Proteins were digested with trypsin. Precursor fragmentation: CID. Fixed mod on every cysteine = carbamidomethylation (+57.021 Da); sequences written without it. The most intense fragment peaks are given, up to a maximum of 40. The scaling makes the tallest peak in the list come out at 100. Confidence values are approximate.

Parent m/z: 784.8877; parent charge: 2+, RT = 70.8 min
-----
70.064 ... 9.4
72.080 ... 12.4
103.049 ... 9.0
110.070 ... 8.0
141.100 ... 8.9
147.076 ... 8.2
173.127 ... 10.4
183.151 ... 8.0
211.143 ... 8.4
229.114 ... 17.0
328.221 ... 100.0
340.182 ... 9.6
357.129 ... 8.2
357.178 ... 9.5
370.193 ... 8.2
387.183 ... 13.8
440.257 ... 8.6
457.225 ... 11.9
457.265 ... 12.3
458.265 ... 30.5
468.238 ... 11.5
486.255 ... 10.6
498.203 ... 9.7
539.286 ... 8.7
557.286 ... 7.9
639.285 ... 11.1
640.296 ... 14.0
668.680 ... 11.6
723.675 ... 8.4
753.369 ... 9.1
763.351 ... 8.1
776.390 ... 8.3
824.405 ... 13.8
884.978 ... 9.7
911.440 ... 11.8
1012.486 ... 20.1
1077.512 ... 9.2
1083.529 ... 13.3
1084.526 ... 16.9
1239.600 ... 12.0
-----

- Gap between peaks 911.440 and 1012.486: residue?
  With a residue mass of 101.048, threonine (T) matches the gap of 101.046.

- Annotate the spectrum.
  y5: 640.296
y6 +L: 753.369
y7 +A: 824.405
y8 +S: 911.440
y9 +T: 1012.486
y10 +A: 1083.529
y12 +GV: 1239.600
b4: 387.183
b5 +V: 486.255
b6 +A: 557.286
b5-H2O: 468.238
b6-H2O: 539.286
a2: 173.127
p-NH3++: 776.390
int(EGVA): 357.178
imm V: 72.080
y10 isotope: 1084.526

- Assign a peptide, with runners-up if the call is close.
  SIEGVATSALYAACR
Est. probability: 0.99